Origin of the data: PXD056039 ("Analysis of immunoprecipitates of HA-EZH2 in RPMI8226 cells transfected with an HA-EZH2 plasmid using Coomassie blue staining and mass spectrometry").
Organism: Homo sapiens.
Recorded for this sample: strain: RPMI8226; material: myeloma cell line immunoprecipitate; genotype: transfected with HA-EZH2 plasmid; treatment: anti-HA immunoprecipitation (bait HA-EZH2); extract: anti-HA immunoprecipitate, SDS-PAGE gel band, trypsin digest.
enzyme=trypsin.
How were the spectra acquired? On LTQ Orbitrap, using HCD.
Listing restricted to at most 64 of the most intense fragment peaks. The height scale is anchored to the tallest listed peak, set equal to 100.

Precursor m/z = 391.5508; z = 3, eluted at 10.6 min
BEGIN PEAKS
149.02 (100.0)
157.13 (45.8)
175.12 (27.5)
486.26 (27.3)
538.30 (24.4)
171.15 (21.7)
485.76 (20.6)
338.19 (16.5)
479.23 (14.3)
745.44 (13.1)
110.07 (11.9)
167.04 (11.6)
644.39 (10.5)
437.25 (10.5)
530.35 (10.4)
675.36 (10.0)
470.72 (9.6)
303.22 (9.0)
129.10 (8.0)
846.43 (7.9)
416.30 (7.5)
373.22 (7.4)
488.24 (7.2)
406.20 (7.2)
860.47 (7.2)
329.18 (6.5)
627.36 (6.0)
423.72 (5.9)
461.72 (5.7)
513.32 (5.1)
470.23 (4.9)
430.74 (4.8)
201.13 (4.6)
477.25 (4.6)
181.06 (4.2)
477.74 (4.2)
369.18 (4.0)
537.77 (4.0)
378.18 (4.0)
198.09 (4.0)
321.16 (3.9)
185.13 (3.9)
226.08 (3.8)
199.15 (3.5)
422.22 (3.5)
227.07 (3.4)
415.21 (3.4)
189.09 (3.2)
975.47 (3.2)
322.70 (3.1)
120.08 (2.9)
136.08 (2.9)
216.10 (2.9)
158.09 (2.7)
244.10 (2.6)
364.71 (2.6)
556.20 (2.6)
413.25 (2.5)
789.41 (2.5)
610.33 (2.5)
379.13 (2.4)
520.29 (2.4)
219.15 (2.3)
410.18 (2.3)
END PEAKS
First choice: AIQDTNNLKR 0.99
Modifications: none
Calculated monoisotopic mass: 1171.6309 Da
Explained intensity: 37%
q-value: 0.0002
Protein's organism: Homo sapiens
Observed mass: 1171.631 Da
Marked peaks: {"175.12": "y1", "303.22": "y2", "416.30": "y3", "530.35": "y4", "644.39": "y5", "322.70": "y5 2+", "745.44": "y6", "373.22": "y6 2+", "860.47": "y7", "430.74": "y7 2+", "185.13": "b2", "158.09": "y1-NH3", "513.32": "y4-NH3", "627.36": "y5-NH3", "364.71": "y6-NH3 2+", "422.22": "y7-NH3 2+", "485.76": "y8-H2O 2+", "486.26": "y8-NH3 2+", "157.13": "a2"}